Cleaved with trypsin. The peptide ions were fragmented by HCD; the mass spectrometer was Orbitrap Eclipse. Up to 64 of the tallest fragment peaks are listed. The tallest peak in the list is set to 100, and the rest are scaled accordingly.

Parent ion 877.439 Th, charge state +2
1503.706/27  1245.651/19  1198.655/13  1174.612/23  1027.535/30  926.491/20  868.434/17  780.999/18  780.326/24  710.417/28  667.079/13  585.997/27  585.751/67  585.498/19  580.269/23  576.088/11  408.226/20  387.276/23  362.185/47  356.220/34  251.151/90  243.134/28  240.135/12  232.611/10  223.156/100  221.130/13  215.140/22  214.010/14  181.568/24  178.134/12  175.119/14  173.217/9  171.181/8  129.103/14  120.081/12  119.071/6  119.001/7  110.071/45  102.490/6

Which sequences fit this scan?
HLEEAFTSEHWLVR (99%)

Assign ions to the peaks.
110.071 -> imm. H, 120.081 -> imm. F, 175.119 -> y1, 215.140 -> internal-LE-CO, 223.156 -> a2, 243.134 -> internal-LE, 251.151 -> b2, 362.185 -> b3-H2O, 387.276 -> y3, 580.269 -> b5, 710.417 -> y5, 868.434 -> p-H2O++, 926.491 -> y7, 1027.535 -> y8, 1174.612 -> y9, 1245.651 -> y10, 1503.706 -> y12

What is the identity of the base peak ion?
Peak at m/z 223.156, assigned a2: the first 2 residues (HL), charge 1+, minus CO.

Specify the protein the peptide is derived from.
Dolichyl-diphosphooligosaccharide--protein glycosyltransferase subunit STT3B (STT3B, Q8TCJ2), residues 755 to 768.